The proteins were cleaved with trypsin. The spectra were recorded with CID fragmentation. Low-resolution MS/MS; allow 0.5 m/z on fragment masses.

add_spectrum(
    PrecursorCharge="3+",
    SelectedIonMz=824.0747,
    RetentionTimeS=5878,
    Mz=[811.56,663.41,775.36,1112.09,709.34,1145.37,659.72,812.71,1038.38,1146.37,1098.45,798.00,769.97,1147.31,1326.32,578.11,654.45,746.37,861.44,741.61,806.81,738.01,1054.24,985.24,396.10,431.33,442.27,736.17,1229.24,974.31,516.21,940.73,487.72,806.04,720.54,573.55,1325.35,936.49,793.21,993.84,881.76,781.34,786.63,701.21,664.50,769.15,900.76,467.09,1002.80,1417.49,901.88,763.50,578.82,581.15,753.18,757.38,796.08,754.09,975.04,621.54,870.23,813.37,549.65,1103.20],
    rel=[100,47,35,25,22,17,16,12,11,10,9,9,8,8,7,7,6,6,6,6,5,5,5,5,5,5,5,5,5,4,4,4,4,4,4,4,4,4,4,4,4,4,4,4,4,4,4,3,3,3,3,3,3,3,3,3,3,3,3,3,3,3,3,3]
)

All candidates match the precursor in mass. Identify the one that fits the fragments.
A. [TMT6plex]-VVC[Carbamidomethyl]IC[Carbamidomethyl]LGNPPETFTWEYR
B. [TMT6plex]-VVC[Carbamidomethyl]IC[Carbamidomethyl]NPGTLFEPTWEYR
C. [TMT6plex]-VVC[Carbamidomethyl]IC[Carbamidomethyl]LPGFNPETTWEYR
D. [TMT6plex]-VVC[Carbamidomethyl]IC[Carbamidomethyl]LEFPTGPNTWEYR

The peptide is [TMT6plex]-VVC[Carbamidomethyl]IC[Carbamidomethyl]LGNPPETFTWEYR (A).

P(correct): 99%
Peak assignments: {"y_3": 467.09, "y_10++": 663.41, "y_11++": 720.54, "b_5": 861.44, "b_8": 1145.37, "b_8 13C": 1146.37}